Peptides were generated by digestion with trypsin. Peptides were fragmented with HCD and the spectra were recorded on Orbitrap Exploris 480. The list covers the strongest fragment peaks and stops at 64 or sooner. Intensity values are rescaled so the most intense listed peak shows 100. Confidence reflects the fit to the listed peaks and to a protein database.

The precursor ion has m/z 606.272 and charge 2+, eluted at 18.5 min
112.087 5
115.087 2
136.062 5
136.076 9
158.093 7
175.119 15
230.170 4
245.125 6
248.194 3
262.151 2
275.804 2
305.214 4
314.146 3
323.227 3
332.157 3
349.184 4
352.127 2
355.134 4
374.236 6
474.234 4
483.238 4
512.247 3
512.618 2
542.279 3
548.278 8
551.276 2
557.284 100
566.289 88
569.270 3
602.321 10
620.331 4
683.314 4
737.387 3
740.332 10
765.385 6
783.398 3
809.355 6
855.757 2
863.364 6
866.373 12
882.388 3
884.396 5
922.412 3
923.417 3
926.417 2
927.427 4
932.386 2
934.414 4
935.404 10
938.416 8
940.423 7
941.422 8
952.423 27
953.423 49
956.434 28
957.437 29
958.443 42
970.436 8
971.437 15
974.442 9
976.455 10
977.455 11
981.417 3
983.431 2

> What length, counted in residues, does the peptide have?
Residues: 9.

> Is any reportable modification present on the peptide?
Yes, it bears a TMTpro tag on the N-terminus and phosphorylation on S1.

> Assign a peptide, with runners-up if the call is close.
  [TMTpro]-S[Phospho]GGGGYSSR 99%

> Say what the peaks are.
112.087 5 R-NH3 immonium
115.087 2 ?
136.062 5 ?
136.076 9 Y immonium
158.093 7 y1-NH3
175.119 15 y1
230.170 4 ?
245.125 6 y2-NH3
248.194 3 ?
262.151 2 y2
275.804 2 ?
305.214 4 cleaved tag
314.146 3 ?
323.227 3 ?
332.157 3 y3-NH3
349.184 4 y3
352.127 2 ?
355.134 4 ?
374.236 6 ?
474.234 4 ?
483.238 4 ?
512.247 3 y4
512.618 2 ?
542.279 3 ?
548.278 8 ?
551.276 2 ?
557.284 100 precursor-H3PO4^2
566.289 88 ?
569.270 3 y5
602.321 10 b5-H3PO4
620.331 4 ?
683.314 4 y7
737.387 3 ?
740.332 10 y8
765.385 6 b6-H3PO4
783.398 3 ?
809.355 6 ?
855.757 2 ?
863.364 6 b6
866.373 12 ?
882.388 3 ?
884.396 5 ?
922.412 3 ?
923.417 3 ?
926.417 2 ?
927.427 4 ?
932.386 2 b7-H2O
934.414 4 ?
935.404 10 ?
938.416 8 ?
940.423 7 ?
941.422 8 ?
952.423 27 ?
953.423 49 ?
956.434 28 ?
957.437 29 ?
958.443 42 ?
970.436 8 ?
971.437 15 ?
974.442 9 ?
976.455 10 ?
977.455 11 ?
981.417 3 ?
983.431 2 ?

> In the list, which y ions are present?
y1, y2, y3, y4, y5, y7 and y8.

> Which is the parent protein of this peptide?
Serine/arginine-rich splicing factor 6 (SRSF6, Q13247), residues 86 to 94.